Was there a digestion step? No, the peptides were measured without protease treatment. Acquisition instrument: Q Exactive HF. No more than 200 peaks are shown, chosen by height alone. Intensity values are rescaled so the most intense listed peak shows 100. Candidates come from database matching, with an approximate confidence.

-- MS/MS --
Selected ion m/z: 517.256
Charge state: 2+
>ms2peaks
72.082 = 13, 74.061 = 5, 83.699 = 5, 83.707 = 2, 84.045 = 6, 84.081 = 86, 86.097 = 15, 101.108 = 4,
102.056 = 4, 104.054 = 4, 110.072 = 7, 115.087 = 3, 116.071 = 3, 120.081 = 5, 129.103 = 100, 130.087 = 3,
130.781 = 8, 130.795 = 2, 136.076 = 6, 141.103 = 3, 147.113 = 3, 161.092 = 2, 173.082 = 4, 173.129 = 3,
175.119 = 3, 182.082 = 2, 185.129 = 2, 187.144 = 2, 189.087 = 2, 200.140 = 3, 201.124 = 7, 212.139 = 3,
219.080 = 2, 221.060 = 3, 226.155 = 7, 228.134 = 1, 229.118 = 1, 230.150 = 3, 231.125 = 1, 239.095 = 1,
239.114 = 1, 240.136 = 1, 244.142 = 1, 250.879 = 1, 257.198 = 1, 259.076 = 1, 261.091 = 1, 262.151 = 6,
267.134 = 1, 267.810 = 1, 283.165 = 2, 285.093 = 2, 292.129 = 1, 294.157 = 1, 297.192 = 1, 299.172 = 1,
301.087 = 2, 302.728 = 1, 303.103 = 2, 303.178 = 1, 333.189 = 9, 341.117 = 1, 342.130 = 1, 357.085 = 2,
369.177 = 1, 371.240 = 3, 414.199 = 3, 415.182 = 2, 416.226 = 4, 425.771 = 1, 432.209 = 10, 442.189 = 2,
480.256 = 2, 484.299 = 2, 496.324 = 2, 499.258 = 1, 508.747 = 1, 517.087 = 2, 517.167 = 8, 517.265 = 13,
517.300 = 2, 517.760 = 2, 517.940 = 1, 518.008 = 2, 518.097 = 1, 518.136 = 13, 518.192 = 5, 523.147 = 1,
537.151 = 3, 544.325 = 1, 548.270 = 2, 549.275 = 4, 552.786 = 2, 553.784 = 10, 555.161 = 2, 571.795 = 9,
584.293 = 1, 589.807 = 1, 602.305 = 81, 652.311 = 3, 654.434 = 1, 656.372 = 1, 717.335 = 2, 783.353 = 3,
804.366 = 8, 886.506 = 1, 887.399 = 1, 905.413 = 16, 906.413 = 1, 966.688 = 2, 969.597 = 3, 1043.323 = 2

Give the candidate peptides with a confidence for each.
KTSDPGRSW, confident

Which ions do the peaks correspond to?
292.13 is y2; 602.31 is y5; 717.34 is y6; 804.37 is y7; 905.41 is y8; 230.15 is b2; 432.21 is b4; 584.29 is y5-H2O; 887.40 is y8-H2O; 212.14 is b2-H2O; 299.17 is b3-H2O; 414.20 is b4-H2O; 415.18 is b4-NH3; 101.11 is a1; 508.75 is p-NH3^2+; 74.06 is imm. T; 84.08 is imm. K-NH3; 906.41 is y8 iso1

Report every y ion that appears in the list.
y2, y5, y6, y7 and y8.